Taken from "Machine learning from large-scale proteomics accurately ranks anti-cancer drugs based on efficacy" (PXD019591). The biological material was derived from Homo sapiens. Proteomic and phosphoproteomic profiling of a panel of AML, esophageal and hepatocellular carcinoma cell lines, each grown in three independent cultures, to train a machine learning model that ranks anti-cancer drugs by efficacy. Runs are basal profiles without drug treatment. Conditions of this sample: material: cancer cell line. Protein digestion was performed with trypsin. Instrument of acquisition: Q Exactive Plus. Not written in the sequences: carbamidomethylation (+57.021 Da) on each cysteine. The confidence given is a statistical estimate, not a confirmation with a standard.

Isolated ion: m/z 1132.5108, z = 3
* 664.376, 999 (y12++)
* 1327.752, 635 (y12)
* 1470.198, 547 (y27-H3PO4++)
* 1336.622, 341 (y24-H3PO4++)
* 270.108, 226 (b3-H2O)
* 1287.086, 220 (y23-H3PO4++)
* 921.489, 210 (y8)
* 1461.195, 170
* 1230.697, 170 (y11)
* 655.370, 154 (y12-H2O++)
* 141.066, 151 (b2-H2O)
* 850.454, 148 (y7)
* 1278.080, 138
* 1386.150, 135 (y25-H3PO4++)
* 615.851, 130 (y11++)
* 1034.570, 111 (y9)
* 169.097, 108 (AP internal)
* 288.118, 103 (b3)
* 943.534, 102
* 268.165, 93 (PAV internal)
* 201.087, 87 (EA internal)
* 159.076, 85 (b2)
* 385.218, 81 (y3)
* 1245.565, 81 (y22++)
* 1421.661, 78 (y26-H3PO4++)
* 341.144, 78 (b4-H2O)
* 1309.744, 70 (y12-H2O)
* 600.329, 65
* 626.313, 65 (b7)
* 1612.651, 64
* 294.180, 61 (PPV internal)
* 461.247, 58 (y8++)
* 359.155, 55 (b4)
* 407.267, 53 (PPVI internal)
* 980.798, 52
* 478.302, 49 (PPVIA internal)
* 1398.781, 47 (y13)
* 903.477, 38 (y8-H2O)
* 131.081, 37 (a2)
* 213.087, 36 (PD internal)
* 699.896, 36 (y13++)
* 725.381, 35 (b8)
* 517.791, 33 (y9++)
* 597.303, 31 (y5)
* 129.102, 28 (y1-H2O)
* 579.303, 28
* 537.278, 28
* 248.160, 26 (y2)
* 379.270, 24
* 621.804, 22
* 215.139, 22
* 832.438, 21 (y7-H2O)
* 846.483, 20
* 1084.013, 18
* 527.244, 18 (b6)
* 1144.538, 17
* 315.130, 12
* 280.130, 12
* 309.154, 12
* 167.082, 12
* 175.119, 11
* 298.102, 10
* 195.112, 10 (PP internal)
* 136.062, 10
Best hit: GTEAPAVVT[Phospho]EEEDDDEETAPPVIAPRPDHTK [95%]
Modifications: phosphorylation on T9; Formula: C140H220N37O59P; Monoisotopic mass: 3394.5090 Da; Precursor mass error: +0.5 ppm; Explained intensity: 87%; Bond coverage: 16 of 30; Protein's organism: Homo sapiens; Observed mass: 3394.511 Da